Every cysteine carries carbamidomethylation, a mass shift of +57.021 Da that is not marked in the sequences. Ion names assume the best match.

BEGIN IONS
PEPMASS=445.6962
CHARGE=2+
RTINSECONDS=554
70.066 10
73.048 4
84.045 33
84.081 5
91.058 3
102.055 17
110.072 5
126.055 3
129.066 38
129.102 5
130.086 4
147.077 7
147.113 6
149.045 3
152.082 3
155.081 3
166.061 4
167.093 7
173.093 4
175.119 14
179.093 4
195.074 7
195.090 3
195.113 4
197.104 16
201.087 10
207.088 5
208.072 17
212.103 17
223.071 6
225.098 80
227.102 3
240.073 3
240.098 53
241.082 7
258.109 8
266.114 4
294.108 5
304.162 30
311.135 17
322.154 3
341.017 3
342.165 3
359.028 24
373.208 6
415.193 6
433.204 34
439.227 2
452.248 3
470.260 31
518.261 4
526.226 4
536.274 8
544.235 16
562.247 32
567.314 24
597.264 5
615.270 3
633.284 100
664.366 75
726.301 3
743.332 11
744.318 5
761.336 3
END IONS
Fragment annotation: y5 (633.284) | b2-H2O (240.098) | y3 (433.204) | imm(E-H2O) (84.045) | y4 (562.247) | y2 (304.162) | b3-H2O (311.135) | a1 (102.055) | y4-H2O (544.235) | y1 (175.119) | y6-H2O (743.332) | int AE (201.087) | b2 (258.109) | b2-NH3 (241.082) | y3-H2O (415.193) | y6-NH3 (744.318) | int AE-CO (173.093) | y5-H2O (615.270) | y6 (761.336)
Candidate: EQAEEER
Estimated probability: 0.99
PTMs: none; Elemental formula: C34H55N11O17; Monoisotopic mass: 889.3777 Da; Precursor error: +0.1 ppm; Explained intensity: 46%; Backbone bonds with an ion: 6 of 6; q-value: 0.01; Observed mass: 889.378 Da

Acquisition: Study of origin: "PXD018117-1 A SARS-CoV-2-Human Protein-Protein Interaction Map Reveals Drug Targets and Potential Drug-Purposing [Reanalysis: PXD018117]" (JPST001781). Peptides were produced with trypsin as the protease. For these measurements the instrument was Q Exactive Plus.